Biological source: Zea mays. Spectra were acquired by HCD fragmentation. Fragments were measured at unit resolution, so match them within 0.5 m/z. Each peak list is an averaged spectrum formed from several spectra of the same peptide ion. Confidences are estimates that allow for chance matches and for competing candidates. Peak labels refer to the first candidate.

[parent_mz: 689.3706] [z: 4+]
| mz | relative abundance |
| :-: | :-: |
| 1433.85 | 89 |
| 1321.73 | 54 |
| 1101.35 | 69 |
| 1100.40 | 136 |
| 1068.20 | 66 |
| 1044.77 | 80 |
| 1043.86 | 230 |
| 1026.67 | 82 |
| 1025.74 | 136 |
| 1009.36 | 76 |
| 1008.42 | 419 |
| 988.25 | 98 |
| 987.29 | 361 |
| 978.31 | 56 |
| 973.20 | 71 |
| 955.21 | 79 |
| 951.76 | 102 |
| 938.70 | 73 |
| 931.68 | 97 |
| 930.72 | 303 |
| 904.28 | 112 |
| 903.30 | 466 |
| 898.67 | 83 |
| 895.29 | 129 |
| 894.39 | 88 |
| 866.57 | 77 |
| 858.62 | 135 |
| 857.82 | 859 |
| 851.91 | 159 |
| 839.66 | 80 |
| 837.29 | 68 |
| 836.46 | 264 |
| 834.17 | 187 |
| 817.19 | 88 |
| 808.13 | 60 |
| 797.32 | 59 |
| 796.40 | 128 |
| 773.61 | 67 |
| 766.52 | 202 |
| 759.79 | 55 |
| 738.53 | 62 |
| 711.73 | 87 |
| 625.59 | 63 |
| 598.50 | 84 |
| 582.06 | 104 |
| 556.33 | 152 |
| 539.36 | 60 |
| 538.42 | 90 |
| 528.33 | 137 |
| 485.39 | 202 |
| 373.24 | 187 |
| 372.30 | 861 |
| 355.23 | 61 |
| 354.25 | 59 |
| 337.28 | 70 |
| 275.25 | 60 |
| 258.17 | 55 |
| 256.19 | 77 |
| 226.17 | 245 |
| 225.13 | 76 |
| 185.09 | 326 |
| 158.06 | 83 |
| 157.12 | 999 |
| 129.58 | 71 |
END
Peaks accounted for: 157.12 a_2; 372.30 y_3; 857.82 y_23^3; 903.30 y_16^2; 1008.42 y_18^2; 185.09 b_2; 485.39 y_4; 373.24 y_3 iso1; 834.17 y_22^3; 1025.74 y_9; 895.29 y_24^3; 796.40 y_21^3; 711.73 y_6; 598.50 y_5; 1026.67 y_9 iso1; 839.66 y_7; 256.19 b_3; 938.70 y_8; 625.59 y_11^2; 355.23 y_3-NH3; 275.25 y_2; 354.25 y_3-H2O; 258.17 y_2-NH3
Peptide call: AIAIM[Oxidation]SHPIPNTNESHSVQIILPQK
Est. probability: 0.99
Other candidates: nothing close
PTMs: oxidation on M5
Chemical formula: C121H200N34O37S
Intensity explained: 55%
Cleavages seen: 15 of 24
Residues the ladder does not order: M5-H7, P8-I9, P10-E14, S15-H16, Q24-K25